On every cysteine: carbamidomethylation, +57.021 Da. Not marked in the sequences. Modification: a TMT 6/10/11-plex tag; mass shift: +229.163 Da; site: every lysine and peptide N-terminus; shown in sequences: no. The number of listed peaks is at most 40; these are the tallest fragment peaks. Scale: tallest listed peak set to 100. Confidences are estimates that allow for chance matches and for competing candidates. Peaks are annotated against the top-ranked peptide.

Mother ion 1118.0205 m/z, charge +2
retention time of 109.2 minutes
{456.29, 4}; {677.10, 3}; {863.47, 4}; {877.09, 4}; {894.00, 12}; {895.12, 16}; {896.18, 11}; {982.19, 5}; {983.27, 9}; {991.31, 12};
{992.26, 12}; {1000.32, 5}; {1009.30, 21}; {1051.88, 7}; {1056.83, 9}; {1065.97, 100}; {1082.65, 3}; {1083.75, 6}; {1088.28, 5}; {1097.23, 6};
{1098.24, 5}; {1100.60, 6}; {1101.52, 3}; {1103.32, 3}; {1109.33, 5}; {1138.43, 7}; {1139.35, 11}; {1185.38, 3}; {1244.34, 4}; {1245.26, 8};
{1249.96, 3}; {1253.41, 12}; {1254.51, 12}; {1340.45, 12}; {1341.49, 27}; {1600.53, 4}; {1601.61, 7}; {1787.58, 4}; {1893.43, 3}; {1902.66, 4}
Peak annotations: 895.12 -> y7 | 991.31 -> b7 | 1340.45 -> b10 | 1253.41 -> b9 | 1254.51 -> b9 isotope | 896.18 -> y7 isotope | 1138.43 -> b8 | 1097.23 -> y9 | 982.19 -> y8 | 1244.34 -> y10 | 1600.53 -> b12 | 456.29 -> b2 | 877.09 -> y7-H2O
What it could be:
* ILAGDYEFDSPYWDDIS, fairly confident
PTMs: only the fixed ones
Chemical formula: C101[13C]4H144N19[15N]O34
Calculated mass: 2234.0258 Da
Share of listed intensity explained: 27%
Cleavages seen: 6 of 16
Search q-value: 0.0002
Protein: CaM kinase-like vesicle-associated protein (Camkv, Q3UHL1)
Location: 240-256
Observed mass: 2234.026 Da

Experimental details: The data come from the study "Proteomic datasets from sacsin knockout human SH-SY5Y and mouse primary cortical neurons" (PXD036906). The sample was taken from Mus musculus. The proteins had been digested by trypsin. Precursor fragmentation: CID. Fragments were measured at unit resolution, so match them within 0.5 m/z.